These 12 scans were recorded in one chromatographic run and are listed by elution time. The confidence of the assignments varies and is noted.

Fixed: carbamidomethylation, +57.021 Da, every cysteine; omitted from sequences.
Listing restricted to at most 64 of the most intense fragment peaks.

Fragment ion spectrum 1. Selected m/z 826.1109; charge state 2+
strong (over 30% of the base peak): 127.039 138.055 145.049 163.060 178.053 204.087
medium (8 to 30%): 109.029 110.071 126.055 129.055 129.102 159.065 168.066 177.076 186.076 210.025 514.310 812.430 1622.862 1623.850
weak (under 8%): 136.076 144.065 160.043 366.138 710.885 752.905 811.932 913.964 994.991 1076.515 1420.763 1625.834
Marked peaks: none made
ID: unidentified

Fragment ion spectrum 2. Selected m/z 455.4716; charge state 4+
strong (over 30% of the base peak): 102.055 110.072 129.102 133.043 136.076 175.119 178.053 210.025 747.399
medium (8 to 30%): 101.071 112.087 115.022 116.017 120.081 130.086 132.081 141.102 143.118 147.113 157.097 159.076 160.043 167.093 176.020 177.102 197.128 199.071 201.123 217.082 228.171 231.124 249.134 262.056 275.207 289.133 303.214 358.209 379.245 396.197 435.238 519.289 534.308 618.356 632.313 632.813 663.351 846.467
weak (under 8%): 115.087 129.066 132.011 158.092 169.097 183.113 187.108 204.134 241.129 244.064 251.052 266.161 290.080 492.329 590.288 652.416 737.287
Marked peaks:
immonium E: 102.055
immonium H: 110.072
y_1-H2O+: 129.102
y_1-NH3+: 130.086
immonium C(cam): 133.043
y_1+: 147.113
b_2-NH3+: 249.134
b_2+: 266.161
y_2+: 275.207
b_3+: 379.245
y_3+: 435.238
b_4+: 492.329
y_4+: 534.308
y_5+: 663.351
ID: KHLLNCECTEVCKK, 0.90
Another precursor seems to contribute: VGGSSEVEVSEKR, 3+, precursor 454.90. Ions: b_2+ 157.097, y_1+ 175.119, y_2+ 303.214, y_4+ 519.289, y_5+ 618.356, y_6+ 747.399, y_7+ 846.467

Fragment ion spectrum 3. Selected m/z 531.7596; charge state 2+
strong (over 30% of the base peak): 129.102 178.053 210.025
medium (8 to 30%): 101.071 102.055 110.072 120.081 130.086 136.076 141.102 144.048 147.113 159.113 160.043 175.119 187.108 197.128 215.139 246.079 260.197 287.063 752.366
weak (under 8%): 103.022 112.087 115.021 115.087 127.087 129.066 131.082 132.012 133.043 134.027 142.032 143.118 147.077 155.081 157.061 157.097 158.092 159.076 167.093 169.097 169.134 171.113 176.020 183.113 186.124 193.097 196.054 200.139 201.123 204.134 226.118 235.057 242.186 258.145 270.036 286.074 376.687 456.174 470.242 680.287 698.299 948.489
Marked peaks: none made
ID: unassigned

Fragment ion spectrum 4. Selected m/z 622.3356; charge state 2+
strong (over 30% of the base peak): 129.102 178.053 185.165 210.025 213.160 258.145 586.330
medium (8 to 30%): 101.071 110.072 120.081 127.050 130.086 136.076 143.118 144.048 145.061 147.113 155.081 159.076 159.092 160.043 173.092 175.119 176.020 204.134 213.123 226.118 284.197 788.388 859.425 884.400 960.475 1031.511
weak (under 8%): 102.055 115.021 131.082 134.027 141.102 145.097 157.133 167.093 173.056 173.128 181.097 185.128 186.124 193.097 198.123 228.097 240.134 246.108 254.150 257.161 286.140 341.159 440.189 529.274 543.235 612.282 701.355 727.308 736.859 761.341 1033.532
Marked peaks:
y_1+: 175.119
a_2+: 185.165
b_2+: 213.160
internal-SLG-H2O: 240.134
internal-SLG: 258.145
b_3+: 284.197
y_6+: 586.330
y_7+: 701.355
y_8+: 788.388
y_9+: 859.425
y_10+: 960.475
y_11+: 1031.511
ID: VLATASDPSLGGR, 0.98

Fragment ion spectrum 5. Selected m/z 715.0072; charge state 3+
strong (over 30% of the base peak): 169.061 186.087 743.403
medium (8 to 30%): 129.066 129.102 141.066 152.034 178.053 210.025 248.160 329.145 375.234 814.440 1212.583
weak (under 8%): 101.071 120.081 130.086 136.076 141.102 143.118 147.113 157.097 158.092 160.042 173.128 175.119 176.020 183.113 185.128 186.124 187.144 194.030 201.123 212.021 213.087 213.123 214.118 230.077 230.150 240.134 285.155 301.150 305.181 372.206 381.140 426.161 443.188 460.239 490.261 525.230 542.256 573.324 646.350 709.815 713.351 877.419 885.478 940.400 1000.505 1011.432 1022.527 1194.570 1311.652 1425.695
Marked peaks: none made
ID: unidentified

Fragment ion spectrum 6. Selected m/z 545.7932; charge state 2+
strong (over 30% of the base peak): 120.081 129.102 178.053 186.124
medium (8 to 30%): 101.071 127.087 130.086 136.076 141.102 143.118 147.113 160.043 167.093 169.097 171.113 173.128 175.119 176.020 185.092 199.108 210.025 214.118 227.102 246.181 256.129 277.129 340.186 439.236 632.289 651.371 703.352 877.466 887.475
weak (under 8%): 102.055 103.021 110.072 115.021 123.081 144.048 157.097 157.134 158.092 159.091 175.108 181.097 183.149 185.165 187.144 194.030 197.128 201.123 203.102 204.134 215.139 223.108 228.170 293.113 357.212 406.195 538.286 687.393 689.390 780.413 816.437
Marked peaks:
immonium E: 102.055
y_1-H2O+: 129.102
y_1-NH3+: 130.086
immonium Y: 136.076
y_1+: 147.113
a_2+: 186.124
b_2+: 214.118
y_2-H2O+: 228.170
y_2+: 246.181
internal-PEL: 340.186
y_3-H2O+: 357.212
internal-ELY: 406.195
y_7++: 439.236
y_4+: 538.286
internal-PELYE: 632.289
y_5+: 651.371
y_6+: 780.413
y_7+: 877.466
ID: NVPELYEVK, 0.95

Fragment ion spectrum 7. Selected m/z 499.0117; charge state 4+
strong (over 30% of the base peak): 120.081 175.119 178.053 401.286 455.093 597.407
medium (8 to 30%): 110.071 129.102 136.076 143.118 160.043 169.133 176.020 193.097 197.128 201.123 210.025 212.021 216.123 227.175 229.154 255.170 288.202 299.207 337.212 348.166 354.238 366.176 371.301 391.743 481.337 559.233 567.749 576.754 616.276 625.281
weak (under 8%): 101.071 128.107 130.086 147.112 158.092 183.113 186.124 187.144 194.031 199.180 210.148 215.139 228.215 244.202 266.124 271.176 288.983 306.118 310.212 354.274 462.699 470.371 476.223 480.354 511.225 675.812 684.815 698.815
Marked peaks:
immonium Q: 101.071
immonium H: 110.071
immonium F: 120.081
y_1-NH3+: 158.092
internal-PV-CO: 169.133
y_1+: 175.119
internal-PV: 197.128
internal-LI-CO: 199.180
a_2+: 201.123
internal-LI: 227.175
internal-HQ: 266.124
y_2-NH3+: 271.176
y_2+: 288.202
y_5++: 299.207
internal-PVL: 310.212
b_3-H2O+: 348.166
b_3+: 366.176
y_3+: 401.286
b_4-H2O+: 476.223
b_10-H2O++: 567.749
b_10++: 576.754
y_5+: 597.407
b_11-H2O++: 616.276
b_11++: 625.281
b_12++: 698.815
ID: EVHQTNDGRDPFPVLIR, 0.90

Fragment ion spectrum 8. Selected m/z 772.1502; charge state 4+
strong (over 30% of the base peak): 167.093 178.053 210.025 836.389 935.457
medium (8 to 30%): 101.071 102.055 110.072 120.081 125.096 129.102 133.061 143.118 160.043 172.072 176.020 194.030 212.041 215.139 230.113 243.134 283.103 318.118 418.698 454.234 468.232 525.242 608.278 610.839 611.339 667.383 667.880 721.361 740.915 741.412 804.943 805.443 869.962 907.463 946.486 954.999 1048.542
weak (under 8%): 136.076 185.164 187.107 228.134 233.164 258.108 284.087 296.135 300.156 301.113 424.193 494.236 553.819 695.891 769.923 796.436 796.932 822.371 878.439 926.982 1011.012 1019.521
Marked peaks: none made
ID: no confident match

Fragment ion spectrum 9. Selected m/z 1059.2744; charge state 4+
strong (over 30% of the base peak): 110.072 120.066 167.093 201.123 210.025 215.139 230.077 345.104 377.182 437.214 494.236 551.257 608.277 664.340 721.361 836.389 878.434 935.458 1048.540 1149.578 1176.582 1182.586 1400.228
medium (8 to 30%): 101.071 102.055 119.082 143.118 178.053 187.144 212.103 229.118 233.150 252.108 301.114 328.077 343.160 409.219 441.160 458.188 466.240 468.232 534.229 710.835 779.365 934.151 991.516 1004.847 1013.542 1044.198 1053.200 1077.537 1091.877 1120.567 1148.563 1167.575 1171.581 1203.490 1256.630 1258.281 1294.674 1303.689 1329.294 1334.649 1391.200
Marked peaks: none made
ID: no reliable match

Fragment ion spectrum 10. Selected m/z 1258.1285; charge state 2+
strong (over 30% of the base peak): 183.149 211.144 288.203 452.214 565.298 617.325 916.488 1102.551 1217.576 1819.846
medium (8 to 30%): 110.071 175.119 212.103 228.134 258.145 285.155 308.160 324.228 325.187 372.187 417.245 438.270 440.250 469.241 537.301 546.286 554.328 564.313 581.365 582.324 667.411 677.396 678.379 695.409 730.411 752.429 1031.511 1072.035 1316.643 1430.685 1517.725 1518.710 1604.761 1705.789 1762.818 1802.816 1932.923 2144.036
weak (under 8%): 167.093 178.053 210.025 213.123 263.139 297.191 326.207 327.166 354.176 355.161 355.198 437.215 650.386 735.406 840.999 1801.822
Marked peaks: none made
ID: unidentified

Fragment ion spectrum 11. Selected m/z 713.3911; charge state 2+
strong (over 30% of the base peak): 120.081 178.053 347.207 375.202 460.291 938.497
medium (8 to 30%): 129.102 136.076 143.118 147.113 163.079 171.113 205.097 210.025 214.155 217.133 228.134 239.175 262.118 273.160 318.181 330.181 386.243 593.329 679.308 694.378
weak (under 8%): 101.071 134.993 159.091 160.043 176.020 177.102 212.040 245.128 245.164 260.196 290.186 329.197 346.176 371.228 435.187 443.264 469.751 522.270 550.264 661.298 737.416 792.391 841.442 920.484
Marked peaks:
immonium F: 120.081
y_1-H2O+: 129.102
a_2+: 143.118
y_1+: 147.113
b_2+: 171.113
internal-GF-CO: 177.102
internal-GF: 205.097
internal-PF-CO: 217.133
internal-PF: 245.128
y_2+: 260.196
internal-GFG: 262.118
a_3+: 290.186
b_3+: 318.181
internal-PFT: 346.176
a_4+: 347.207
y_3-H2O+: 371.228
b_4+: 375.202
internal-TGFE: 435.187
y_8++: 469.751
internal-PFTGF: 550.264
y_5+: 593.329
internal-PFTGFE: 679.308
y_6+: 694.378
y_7+: 841.442
y_8-H2O+: 920.484
y_8+: 938.497
ID: LGFGIPFTGFEIK, 0.99

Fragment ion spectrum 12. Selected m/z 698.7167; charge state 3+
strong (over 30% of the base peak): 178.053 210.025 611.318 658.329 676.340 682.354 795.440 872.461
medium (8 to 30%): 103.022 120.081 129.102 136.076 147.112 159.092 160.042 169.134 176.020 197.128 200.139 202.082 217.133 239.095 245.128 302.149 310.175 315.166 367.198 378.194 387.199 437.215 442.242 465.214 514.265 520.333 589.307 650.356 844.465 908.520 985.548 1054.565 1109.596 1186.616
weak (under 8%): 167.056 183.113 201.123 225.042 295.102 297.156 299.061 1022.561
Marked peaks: none made
ID: not identified

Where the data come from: This one is from Macrostomum lignano. The sample: strain: DV1; material: adhesive footprints. Enzyme: trypsin. Instrument: Q Exactive; fragmentation: HCD.